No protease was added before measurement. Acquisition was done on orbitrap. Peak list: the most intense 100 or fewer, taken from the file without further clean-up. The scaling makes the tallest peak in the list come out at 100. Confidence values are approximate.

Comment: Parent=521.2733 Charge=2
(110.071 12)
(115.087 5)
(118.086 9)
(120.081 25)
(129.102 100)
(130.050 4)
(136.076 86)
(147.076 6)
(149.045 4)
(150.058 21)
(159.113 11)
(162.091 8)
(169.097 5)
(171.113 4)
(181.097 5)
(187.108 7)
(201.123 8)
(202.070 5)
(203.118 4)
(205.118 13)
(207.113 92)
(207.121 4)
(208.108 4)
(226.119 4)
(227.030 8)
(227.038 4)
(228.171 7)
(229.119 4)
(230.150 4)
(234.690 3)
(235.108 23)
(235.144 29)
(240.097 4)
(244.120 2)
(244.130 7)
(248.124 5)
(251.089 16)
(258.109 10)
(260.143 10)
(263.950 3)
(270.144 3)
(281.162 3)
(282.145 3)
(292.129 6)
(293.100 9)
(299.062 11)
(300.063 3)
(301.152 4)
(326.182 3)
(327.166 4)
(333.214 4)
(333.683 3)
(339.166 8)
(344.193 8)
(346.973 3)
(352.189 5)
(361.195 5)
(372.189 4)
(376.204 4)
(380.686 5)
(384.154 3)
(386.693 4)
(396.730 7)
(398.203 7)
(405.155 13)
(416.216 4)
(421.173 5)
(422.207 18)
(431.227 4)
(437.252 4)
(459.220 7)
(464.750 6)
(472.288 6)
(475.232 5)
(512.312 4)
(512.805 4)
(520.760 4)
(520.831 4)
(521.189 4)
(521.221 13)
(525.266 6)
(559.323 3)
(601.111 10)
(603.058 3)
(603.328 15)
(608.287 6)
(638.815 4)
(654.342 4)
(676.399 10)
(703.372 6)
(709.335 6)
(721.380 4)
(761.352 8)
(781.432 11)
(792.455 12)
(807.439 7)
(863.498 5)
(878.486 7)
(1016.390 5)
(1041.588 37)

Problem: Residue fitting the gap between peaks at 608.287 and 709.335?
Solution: Measured gap 101.048 versus residue mass 101.048: a match to threonine (T).

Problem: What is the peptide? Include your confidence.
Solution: SFMKNTKSV (confidence 99%)

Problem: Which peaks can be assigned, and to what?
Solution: 207.113 = a2, 120.081 = Imm-F, 235.108 = b2, 205.118 = y2, 676.399 = y6, 118.086 = y1, 344.193 = int(KNT), 807.439 = y7, 187.108 = y2-H2O, 472.288 = int(KNTK), 608.287 = b5, 709.335 = b6, 475.232 = int(MKNT), 333.214 = y3, 431.227 = int(NTKS), 326.182 = int(KNT-H2O)

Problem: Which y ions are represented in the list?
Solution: y1, y2, y3, y6 and y7.

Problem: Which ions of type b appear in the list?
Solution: b2, b5 and b6.

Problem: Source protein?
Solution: E3 ubiquitin-protein ligase TRIM8 (TRIM8, Q9BZR9), residues 297 to 305.

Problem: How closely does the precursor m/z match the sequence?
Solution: The computed m/z is 521.2735; the error is therefore -0.4 ppm.